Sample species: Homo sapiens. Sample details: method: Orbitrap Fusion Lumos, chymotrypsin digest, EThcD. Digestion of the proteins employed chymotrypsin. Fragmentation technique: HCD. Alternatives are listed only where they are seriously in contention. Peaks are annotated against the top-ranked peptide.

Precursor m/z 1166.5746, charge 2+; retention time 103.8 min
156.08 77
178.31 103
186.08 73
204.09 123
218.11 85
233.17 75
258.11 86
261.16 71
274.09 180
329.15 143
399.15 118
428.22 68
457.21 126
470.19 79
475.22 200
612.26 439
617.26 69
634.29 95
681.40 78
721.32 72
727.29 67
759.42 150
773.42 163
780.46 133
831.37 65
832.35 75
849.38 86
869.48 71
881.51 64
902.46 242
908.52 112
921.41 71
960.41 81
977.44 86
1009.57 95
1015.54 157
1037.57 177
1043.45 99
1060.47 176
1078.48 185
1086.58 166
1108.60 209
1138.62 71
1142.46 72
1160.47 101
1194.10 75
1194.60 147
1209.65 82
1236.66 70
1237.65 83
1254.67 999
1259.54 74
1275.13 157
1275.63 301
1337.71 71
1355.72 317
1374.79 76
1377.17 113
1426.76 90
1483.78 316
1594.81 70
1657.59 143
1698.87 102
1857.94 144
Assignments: 218.11 = y_2 | 233.17 = a_2 | 258.11 = int(QE) | 261.16 = b_2 | 329.15 = y_3-H2O | 428.22 = int(AVQE) | 457.21 = y_4-H2O | 475.22 = y_4 | 617.26 = b_6-NH3 | 634.29 = b_6 | 721.32 = b_7 | 773.42 = y_7 | 831.37 = b_8-H2O | 832.35 = b_8-NH3 | 849.38 = b_8 | 902.46 = y_8 | 960.41 = b_10-NH3 | 977.44 = b_10 | 1015.54 = y_9 | 1060.47 = b_11-H2O | 1078.48 = b_11 | 1086.58 = y_10 | 1236.66 = y_12-H2O | 1237.65 = y_12-NH3 | 1254.67 = y_12 | 1337.71 = y_13-H2O | 1355.72 = y_13 | 1426.76 = y_14 | 1483.78 = y_15 | 1594.81 = y_16-NH3 | 1698.87 = y_17 | 1857.94 = b_19
Match: LFSDGNSQGATPAAIEKAVQEAQ
Certainty: 99%
Calculated mass: 2331.1343 Da | Precursor mass error: +0.2 ppm | Cleavages seen: 13 of 22 | Source protein: Collagen alpha-1(VI) chain (COL6A1, P12109) | Protein positions: 941-963 | Measured neutral mass: 2331.135 Da | Peptide ends: one end was not made by the enzyme